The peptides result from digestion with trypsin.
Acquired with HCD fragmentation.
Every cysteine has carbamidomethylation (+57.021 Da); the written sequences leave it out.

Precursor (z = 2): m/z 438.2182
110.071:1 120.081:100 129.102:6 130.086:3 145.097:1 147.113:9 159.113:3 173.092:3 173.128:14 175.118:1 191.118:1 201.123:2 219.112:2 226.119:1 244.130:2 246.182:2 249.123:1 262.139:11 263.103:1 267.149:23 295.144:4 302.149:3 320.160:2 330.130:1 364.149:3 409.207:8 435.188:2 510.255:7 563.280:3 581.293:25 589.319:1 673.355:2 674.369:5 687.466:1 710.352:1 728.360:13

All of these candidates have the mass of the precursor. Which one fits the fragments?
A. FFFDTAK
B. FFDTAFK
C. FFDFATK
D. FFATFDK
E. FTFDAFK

D fits best. b and y ion matches: 4 for A, 4 for B, 4 for C, 7 for D and 3 for E.

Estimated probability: 0.99
Identified fragments: 120.081: imm. F, 129.102: y1-H2O, 130.086: y1-NH3, 145.097: internal AT-CO, 147.113: y1, 173.092: internal AT, 191.118: internal FA-CO, 219.112: internal FA, 244.130: y2-H2O, 249.123: internal TF, 262.139: y2, 263.103: internal FD, 267.149: a2, 295.144: b2, 302.149: internal FAT-H2O, 320.160: internal FAT, 364.149: internal TFD, 409.207: y3, 435.188: internal ATFD, 510.255: y4, 563.280: y5-H2O, 581.293: y5, 710.352: y6-H2O, 728.360: y6